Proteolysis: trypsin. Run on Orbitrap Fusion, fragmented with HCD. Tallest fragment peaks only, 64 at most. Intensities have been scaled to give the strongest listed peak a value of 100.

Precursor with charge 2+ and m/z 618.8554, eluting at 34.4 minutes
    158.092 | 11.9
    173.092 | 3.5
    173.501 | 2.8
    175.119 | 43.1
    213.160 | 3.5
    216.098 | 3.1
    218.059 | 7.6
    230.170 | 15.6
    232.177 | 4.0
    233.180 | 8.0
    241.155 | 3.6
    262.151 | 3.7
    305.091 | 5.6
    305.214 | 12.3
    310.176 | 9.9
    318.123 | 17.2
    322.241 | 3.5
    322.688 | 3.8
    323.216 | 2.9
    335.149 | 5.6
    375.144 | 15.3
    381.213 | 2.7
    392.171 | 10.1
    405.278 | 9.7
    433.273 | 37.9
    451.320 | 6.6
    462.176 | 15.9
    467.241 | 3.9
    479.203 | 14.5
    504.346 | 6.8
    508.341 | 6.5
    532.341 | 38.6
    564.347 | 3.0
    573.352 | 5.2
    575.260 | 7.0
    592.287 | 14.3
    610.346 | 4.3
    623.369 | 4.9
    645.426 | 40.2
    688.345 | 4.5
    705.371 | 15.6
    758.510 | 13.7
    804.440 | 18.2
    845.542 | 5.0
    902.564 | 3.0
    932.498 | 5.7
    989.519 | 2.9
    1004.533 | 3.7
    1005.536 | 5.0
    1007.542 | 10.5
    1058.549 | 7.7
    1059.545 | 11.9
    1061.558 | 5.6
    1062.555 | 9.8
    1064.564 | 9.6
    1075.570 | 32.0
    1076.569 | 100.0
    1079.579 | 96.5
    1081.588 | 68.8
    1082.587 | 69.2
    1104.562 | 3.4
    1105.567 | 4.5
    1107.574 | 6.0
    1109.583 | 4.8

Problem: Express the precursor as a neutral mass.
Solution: Computed: 1235.696 Da. Method: (m/z − 1.00728) × 2.

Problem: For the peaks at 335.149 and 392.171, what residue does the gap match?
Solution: gap=57.022; residue=glycine (G); residue mass=57.021

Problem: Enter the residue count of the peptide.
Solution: 8 residues in total.

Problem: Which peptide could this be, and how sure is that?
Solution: [TMTpro]-QVLLSGC[Carbamidomethyl]R - 99%

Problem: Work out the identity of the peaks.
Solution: y1-NH3 158.092, y1 175.119, int(SGC[Carbamidomethyl]) 305.091, intact tag 305.214, y2-NH3 318.123, y2 335.149, y3-NH3 375.144, y3 392.171, a1 405.278, b1 433.273, y4-NH3 462.176, y4 479.203, a2 504.346, b2 532.341, y5-NH3 575.260, y5 592.287, parent-NH3++ 610.346, b3 645.426, y6-NH3 688.345, y6 705.371, b4 758.510, y7 804.440, b5 845.542, b6 902.564

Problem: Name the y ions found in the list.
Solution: y1, y2, y3, y4, y5, y6 and y7.

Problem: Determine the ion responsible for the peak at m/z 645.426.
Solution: The peak at m/z 645.426 is b3: the first 3 residues (QVL), charge 1+.

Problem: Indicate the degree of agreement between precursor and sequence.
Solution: Using the theoretical m/z of 618.8563, one obtains an error of -1.5 ppm.